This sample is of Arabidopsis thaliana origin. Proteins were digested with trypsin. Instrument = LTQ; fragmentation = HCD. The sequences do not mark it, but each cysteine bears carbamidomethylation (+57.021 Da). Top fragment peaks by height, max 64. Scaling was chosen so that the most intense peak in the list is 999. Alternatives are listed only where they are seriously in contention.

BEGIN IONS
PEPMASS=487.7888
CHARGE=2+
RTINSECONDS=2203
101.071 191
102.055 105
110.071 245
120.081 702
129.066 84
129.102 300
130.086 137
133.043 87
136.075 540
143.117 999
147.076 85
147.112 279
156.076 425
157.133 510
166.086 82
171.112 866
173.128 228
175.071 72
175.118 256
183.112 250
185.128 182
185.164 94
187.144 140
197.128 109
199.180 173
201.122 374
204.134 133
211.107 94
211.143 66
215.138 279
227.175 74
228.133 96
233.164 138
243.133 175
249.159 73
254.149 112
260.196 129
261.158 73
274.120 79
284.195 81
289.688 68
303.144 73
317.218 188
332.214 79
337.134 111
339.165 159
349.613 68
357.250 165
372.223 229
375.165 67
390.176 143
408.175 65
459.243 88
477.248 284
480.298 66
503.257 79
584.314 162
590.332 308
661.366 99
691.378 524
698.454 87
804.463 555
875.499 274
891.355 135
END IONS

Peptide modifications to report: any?
No.

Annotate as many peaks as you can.
147.112,y1 +K
204.134,y2 +G
317.218,y3 +L
477.248,y4 +C
590.332,y5 +L
691.378,y6 +T
804.463,y7 +L
875.499,y8 +A
171.112,b2 +VA
284.195,b3 +L
129.102,y1-H2O
130.086,y1-NH3
143.117,a2
133.043,imm C(cam)

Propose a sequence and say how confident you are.
#1 VALTLCLGK 0.85
#2 VAITLCLGK 0.10
The I/L forms fit the peaks equally well.

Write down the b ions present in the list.
b2 and b3.

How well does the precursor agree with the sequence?
Error 0.0 ppm vs. calculated m/z 487.7888.

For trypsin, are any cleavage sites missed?
It has none.